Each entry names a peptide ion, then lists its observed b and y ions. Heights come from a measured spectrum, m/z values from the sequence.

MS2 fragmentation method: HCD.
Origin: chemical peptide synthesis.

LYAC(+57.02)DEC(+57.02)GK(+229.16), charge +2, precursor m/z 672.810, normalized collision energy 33
277.15	71	b2
348.19	26	b3
376.28	31	y1
433.30	77	y2
499.22	35	y6²⁺
508.22	5	b4
534.74	18	y7²⁺
593.33	100	y3
616.27	14	y8²⁺
722.37	54	y4
837.40	73	y5
997.43	40	y6
1068.47	47	y7
1231.53	4	y8

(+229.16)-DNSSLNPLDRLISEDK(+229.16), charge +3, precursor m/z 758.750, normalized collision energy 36
345.20	29	b1
376.28	100	y1
459.24	7	b2
491.30	18	y2
545.33	93	y7²⁺
546.27	7	b3
620.35	18	y3
633.30	14	b4
671.35	29	b10²⁺
707.38	54	y4
707.91	21	y10²⁺
727.89	7	b11²⁺
746.39	29	b5
764.93	7	y11²⁺
784.44	11	b12²⁺
820.46	32	y5
821.47	14	y12²⁺
860.43	79	b6
864.99	11	y13²⁺
892.47	14	b14²⁺
908.50	14	y14²⁺
933.55	29	y6
949.99	79	b15²⁺
965.53	46	y15²⁺
1070.57	7	b8
1089.65	4	y7
1185.59	36	b9

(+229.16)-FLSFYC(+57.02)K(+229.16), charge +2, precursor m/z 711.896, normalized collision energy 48
376.28	22	y1
377.24	100	b1
490.32	38	b2
536.31	24	y2
577.35	40	b3
699.37	10	y3
724.42	8	b4
846.44	3	y4
887.49	2	b5
933.47	4	y5
1046.55	1	y6

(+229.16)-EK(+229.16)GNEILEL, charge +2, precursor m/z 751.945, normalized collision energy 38
132.10	1	y1
261.14	1	y2
359.21	3	b1
444.27	9	b4²⁺
508.79	100	b5²⁺
565.33	53	b6²⁺
621.88	26	b7²⁺
686.40	15	b8²⁺
887.54	1	b4
1016.58	5	b5
1129.66	3	b6

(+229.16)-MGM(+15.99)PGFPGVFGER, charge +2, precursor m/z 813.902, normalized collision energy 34
175.12	90	y1
304.16	4	y2
361.21	74	b1
418.23	69	b2
508.25	14	y4
531.77	4	y10²⁺
565.27	52	b3
605.29	4	y11²⁺
607.32	4	y5
664.34	4	y6
719.34	9	b5
761.39	77	y7
866.41	27	b6
908.46	8	y8
965.48	6	y9
1020.48	7	b8
1062.54	100	y10
1119.55	6	b9
1266.62	7	b10
1452.69	3	b12

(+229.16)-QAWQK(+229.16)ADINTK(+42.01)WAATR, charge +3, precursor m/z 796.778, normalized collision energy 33
175.12	20	y1
276.17	3	y2
347.20	5	y3
358.23	29	b1
418.24	8	y4
429.27	18	b2
550.83	17	b5²⁺
586.35	12	b6²⁺
604.32	10	y5
615.35	8	b3
643.87	100	b7²⁺
700.41	11	b8²⁺
743.40	9	b4
757.43	12	b9²⁺
774.43	7	y6
807.95	12	b10²⁺
823.46	9	y12²⁺
875.47	6	y7
887.49	6	y13²⁺
893.01	17	b11²⁺
980.53	9	y14²⁺
986.05	5	b12²⁺
989.52	10	y8
1016.05	16	y15²⁺
1021.56	5	b13²⁺
1057.08	4	b14²⁺
1102.60	30	y9
1107.61	10	b15²⁺
1217.63	6	y10
1288.66	6	y11

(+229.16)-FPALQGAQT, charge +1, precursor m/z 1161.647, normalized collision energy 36
248.12	2	y2
377.24	100	b1
474.29	22	b2
504.24	2	y5
545.33	73	b3
658.41	37	b4
785.42	4	y8
786.47	23	b5
843.49	20	b6
914.53	10	b7
1042.59	4	b8

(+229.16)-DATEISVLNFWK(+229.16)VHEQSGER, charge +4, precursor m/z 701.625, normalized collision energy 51
175.12	22	y1
304.16	2	y2
345.20	40	b1
361.18	5	y3
416.23	35	b2
421.69	1	y7²⁺
448.22	6	y4
517.28	47	b3
576.27	10	y5
620.33	1	y13³⁺
646.32	100	b4
649.85	2	y9²⁺
705.32	8	y6
743.41	2	b15³⁺
759.41	16	b5
816.43	2	y11²⁺
842.38	6	y7
846.44	16	b6
941.44	3	y8
945.51	1	b7

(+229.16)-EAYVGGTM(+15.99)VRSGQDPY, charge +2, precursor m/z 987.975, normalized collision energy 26
279.13	3	y2
359.21	3	b1
430.25	3	b2
593.31	4	b3
692.38	5	b4
749.40	1	b5
791.40	1	b13²⁺
848.91	100	b14²⁺
1283.57	1	y12

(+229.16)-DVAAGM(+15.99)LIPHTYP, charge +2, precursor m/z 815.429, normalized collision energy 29
116.07	6	y1
279.13	3	y2
345.20	9	b1
380.18	1	y3
444.27	6	b2
515.30	9	b3
517.24	7	y4
586.34	9	b4
614.29	51	y5
625.84	37	b10²⁺
643.36	8	b5
676.37	55	b11²⁺
727.38	2	y6
757.90	48	b12²⁺
790.40	23	b6
903.48	45	b7
1016.56	100	b8
1250.68	2	b10

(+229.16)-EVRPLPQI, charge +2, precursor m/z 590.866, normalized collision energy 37
132.10	4	y1
260.16	14	y2
356.22	34	b4²⁺
357.21	95	y3
412.76	68	b5²⁺
461.29	69	b6²⁺
470.30	14	y4
525.32	79	b7²⁺
567.35	4	y5
614.38	25	b3
711.44	8	b4
824.52	100	b5
1049.63	6	b7

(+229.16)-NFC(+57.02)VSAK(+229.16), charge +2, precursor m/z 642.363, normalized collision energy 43
344.21	100	b1
376.28	55	y1
447.31	35	y2
491.28	40	b2
534.34	69	y3
633.41	22	y4
651.31	72	b3
750.38	22	b4
793.44	15	y5
837.41	18	b5
908.45	6	b6
940.51	11	y6